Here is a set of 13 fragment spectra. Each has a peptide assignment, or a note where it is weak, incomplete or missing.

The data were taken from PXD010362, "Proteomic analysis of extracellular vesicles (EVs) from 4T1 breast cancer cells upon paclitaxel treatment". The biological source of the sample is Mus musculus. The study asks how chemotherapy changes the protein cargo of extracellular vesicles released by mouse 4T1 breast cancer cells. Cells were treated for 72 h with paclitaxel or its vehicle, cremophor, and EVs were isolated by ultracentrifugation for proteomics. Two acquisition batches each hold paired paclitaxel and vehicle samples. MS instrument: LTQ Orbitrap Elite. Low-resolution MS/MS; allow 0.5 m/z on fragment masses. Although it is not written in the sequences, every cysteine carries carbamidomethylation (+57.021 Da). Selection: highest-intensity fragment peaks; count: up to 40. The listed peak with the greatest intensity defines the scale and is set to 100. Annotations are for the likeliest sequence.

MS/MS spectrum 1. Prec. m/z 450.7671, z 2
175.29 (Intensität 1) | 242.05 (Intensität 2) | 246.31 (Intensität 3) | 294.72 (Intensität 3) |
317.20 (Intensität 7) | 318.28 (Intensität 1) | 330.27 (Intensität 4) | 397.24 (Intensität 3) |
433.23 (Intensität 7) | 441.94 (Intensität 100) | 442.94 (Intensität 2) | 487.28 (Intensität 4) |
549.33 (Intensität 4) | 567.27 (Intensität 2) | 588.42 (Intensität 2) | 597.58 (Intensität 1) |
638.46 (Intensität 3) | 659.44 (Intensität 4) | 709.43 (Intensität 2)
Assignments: nothing assigned
Peptide matches: none found
Precursor neutral mass: 899.520 Da

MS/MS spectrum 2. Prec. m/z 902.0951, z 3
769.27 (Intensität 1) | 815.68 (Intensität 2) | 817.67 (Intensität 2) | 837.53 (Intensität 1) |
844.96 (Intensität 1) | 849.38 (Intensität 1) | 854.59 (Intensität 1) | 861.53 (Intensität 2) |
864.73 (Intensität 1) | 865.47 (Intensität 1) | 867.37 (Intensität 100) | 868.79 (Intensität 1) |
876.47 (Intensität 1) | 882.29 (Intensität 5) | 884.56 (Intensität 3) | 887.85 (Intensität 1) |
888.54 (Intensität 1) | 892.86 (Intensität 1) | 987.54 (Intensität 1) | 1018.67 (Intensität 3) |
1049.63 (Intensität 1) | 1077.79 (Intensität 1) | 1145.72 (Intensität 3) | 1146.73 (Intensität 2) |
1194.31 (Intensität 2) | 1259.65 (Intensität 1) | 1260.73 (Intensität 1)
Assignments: nothing assigned
Peptide matches: none found
Precursor neutral mass: 2703.263 Da

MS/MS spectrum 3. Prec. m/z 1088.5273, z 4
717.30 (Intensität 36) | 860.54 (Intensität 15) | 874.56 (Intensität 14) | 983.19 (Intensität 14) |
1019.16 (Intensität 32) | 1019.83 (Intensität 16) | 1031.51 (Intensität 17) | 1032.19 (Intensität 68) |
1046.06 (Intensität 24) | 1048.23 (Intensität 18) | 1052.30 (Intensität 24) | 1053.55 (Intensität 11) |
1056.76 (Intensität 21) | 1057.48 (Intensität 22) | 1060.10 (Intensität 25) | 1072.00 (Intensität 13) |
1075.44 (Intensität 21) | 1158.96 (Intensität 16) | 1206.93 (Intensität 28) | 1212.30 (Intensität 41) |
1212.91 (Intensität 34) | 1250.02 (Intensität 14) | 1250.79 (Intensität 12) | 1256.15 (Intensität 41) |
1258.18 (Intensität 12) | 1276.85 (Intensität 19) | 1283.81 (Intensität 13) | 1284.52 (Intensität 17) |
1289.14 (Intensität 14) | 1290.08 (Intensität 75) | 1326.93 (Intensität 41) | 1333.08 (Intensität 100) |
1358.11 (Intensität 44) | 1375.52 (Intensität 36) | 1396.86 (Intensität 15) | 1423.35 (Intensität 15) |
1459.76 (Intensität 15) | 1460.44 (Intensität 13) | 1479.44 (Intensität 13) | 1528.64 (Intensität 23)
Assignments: nothing assigned
Peptide matches: none found
Precursor neutral mass: 4350.080 Da

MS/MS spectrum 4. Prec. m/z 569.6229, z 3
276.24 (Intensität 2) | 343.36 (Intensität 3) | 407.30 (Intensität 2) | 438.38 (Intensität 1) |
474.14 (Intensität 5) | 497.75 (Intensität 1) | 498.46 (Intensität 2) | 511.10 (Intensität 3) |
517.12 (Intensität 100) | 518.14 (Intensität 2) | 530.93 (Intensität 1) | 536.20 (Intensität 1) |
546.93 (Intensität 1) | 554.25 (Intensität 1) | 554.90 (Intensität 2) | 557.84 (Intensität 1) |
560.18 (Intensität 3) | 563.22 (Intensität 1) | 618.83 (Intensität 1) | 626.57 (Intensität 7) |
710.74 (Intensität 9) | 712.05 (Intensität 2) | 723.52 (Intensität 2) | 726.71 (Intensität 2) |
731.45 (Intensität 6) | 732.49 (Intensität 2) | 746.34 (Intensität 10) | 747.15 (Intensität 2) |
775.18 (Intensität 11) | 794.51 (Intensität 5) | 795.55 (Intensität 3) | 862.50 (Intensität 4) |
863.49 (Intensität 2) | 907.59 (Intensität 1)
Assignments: nothing assigned
Peptide matches: none found
Precursor neutral mass: 1705.847 Da

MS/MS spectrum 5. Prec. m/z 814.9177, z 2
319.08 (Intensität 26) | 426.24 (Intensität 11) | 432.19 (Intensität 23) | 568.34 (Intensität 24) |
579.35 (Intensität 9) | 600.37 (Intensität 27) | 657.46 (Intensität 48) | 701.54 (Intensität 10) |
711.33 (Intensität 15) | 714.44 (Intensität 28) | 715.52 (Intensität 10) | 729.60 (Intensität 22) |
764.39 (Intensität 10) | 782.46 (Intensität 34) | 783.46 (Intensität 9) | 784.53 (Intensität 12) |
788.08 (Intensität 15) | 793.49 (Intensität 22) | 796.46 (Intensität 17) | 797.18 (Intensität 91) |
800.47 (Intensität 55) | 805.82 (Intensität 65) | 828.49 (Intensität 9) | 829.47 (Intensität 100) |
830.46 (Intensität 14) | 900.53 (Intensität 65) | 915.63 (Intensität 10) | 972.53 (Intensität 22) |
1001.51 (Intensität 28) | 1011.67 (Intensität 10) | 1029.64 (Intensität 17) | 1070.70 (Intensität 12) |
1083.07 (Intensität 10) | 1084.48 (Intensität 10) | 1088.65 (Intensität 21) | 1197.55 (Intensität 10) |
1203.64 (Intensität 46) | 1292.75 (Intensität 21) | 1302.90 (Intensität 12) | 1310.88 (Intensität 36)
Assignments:
- y6, 701.54
- y7, 829.47
- b6, 800.47
- y9-H3PO4, 1011.67
- y11-H3PO4, 1197.55
- b3-NH3, 432.19
- prec-H2O 2+, 805.82
Peptide matches:
* (+42.01)-KYDAS(+79.97)LKELAQLK [about even]
* (+42.01)-KY(+79.97)DASLKELAQLK [less likely]
* K(+42.01)YDAS(+79.97)LKELAQLK [less likely]
Precursor neutral mass: 1627.821 Da

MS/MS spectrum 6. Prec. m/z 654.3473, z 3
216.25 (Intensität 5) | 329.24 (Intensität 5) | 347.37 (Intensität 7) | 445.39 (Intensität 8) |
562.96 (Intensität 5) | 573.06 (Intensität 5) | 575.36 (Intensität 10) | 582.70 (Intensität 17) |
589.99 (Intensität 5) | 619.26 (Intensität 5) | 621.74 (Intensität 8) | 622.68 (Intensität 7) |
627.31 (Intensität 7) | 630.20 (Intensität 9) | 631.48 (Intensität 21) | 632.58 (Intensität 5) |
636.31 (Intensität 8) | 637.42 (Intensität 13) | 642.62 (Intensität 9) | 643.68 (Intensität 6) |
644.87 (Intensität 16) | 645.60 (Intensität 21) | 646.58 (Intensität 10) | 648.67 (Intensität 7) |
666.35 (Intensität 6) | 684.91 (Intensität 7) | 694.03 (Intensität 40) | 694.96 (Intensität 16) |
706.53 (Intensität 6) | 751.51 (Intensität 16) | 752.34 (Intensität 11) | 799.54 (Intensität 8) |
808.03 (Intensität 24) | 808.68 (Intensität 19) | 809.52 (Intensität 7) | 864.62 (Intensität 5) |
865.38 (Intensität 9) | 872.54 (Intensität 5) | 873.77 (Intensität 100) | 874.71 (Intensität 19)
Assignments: nothing assigned
Peptide matches: no peptide assigned
Precursor neutral mass: 1960.020 Da

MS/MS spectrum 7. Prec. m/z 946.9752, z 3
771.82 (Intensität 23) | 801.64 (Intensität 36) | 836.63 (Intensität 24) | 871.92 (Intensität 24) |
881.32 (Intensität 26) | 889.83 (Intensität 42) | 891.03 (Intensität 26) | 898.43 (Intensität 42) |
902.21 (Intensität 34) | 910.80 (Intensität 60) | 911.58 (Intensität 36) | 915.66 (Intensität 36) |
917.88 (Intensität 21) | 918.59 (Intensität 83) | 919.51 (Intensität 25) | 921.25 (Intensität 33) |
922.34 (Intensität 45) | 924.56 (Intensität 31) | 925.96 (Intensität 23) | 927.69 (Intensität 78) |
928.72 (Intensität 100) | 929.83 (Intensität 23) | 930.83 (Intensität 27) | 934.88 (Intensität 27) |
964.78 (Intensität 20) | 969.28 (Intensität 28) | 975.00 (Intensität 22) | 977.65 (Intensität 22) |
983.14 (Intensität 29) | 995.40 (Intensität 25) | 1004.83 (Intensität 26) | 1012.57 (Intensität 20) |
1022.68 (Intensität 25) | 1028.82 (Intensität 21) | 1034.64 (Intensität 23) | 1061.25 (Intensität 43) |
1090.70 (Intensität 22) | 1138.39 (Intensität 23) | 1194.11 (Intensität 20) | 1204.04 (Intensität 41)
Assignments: nothing assigned
Peptide matches: not identified
Precursor neutral mass: 2837.904 Da

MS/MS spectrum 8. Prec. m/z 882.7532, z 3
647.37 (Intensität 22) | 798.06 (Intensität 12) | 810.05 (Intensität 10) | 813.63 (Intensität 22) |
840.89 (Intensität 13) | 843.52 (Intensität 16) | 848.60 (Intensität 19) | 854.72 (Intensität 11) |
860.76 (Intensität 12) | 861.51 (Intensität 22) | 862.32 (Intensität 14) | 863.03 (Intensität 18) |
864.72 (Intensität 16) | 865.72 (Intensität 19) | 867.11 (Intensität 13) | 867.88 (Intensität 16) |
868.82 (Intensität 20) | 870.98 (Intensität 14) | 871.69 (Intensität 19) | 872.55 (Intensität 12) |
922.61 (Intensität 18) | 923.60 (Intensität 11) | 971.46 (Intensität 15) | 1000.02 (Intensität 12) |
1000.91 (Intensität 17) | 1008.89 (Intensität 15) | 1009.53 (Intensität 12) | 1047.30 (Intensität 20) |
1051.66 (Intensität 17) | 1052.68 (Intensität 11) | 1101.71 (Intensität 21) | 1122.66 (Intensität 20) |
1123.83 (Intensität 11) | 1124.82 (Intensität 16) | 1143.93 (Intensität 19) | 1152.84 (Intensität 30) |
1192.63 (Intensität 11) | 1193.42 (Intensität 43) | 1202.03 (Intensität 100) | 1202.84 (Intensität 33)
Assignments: nothing assigned
Peptide matches: not identified
Precursor neutral mass: 2645.238 Da

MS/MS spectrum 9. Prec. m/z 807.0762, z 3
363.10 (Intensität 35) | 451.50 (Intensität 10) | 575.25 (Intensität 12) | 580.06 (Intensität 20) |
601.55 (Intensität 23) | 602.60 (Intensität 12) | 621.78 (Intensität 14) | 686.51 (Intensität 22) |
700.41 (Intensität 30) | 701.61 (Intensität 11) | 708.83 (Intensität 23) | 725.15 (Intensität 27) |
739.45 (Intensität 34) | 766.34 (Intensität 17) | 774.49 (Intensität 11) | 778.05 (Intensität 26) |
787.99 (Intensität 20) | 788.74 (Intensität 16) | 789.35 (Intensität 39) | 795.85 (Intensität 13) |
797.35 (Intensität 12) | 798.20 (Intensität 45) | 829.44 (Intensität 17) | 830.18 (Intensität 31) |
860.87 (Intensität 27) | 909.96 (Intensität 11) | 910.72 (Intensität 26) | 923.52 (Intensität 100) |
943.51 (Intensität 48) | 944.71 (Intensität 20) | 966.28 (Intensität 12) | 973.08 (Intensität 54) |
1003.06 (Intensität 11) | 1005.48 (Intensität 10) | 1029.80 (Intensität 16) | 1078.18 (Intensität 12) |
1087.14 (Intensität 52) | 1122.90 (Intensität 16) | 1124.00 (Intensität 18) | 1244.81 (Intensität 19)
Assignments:
- y6, 700.41
- y7, 829.44
- y8, 943.51
- y10 2+, 580.06
- y12 2+, 708.83
- y13 2+, 766.34
- y14 2+, 830.18
- y18 3+, 686.51
- b3, 363.10
- b5, 575.25
- b14 2+, 795.85
- b15 2+, 860.87
- b16 2+, 909.96
- b20 2+, 1122.90
- y6 M+1, 701.61
- y8 M+1, 944.71
Peptide matches:
* SCDLVGEKDKESKNEVALLER [almost certain]
Mods: only the fixed ones; Elemental formula: C100H171N29O38S; Calculated mass: 2418.2061 Da; Mass error: +0.3 ppm; Matched intensity: 36%; Precursor neutral mass: 2418.207 Da

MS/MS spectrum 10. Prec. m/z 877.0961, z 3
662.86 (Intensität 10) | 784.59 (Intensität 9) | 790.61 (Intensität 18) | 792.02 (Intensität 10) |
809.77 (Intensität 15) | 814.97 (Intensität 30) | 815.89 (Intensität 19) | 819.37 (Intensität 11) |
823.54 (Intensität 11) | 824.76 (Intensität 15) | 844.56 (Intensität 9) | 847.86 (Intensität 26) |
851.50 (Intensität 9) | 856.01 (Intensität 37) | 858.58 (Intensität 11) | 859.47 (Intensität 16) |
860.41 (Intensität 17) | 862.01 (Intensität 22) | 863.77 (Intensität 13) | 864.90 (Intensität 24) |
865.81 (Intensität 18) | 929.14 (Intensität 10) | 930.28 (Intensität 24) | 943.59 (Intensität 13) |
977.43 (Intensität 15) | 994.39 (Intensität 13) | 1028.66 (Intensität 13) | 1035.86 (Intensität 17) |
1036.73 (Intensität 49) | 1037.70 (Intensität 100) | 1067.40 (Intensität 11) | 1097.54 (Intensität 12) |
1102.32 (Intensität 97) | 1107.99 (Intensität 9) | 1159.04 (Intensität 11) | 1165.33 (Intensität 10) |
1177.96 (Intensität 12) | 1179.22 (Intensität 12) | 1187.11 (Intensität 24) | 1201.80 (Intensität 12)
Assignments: nothing assigned
Peptide matches: no reliable match
Precursor neutral mass: 2628.266 Da

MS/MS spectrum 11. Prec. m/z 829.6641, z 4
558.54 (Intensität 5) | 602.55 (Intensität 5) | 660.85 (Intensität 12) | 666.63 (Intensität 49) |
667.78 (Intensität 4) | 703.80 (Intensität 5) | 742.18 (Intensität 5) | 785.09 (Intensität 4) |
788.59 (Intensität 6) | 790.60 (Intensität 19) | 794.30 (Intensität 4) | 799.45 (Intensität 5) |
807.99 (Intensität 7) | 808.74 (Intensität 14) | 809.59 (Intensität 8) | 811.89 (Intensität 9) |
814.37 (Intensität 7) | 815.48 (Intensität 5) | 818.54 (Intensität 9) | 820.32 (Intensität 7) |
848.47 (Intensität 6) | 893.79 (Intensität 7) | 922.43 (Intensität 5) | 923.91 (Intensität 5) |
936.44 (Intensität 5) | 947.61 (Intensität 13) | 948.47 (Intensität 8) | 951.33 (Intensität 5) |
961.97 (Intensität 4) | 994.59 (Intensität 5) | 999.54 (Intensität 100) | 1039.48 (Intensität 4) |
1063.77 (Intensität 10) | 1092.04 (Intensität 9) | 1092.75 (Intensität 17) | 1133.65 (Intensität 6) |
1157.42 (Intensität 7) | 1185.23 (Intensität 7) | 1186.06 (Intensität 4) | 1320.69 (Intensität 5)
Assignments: nothing assigned
Peptide matches: unknown
Precursor neutral mass: 3314.627 Da

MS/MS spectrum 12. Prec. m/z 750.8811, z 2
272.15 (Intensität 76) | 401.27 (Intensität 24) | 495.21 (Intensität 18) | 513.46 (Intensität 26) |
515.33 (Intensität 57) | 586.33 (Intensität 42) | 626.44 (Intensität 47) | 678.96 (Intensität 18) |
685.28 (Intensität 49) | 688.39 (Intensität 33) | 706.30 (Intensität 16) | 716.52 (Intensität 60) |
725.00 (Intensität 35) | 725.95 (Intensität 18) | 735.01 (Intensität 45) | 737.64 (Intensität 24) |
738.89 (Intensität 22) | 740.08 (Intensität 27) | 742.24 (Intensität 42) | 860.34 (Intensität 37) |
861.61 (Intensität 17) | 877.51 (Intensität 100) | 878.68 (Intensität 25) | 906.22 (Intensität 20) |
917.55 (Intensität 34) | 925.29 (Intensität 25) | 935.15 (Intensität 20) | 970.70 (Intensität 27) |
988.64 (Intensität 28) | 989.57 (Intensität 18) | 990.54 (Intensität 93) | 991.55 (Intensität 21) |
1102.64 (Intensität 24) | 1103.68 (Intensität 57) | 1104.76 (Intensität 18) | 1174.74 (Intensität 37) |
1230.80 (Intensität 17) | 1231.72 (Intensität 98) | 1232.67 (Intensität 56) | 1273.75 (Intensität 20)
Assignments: nothing assigned
Peptide matches: unknown
Precursor neutral mass: 1499.748 Da

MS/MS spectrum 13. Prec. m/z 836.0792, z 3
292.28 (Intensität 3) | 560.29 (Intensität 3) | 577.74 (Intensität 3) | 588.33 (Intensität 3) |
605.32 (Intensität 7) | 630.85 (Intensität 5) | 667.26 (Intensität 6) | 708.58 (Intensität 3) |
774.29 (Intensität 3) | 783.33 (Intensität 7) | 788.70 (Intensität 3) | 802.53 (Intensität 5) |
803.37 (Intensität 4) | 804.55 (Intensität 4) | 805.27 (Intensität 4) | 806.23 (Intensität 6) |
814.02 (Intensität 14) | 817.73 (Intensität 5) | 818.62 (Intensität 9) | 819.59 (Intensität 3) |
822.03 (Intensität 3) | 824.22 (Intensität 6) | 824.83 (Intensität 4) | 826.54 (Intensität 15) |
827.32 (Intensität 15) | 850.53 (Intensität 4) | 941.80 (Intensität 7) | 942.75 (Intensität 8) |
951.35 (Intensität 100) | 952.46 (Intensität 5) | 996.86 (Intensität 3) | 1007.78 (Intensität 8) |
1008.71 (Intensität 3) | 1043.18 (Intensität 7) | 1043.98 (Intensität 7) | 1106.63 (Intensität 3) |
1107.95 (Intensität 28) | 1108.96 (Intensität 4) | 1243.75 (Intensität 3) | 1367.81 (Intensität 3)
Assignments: nothing assigned
Peptide matches: no reliable match
Precursor neutral mass: 2505.216 Da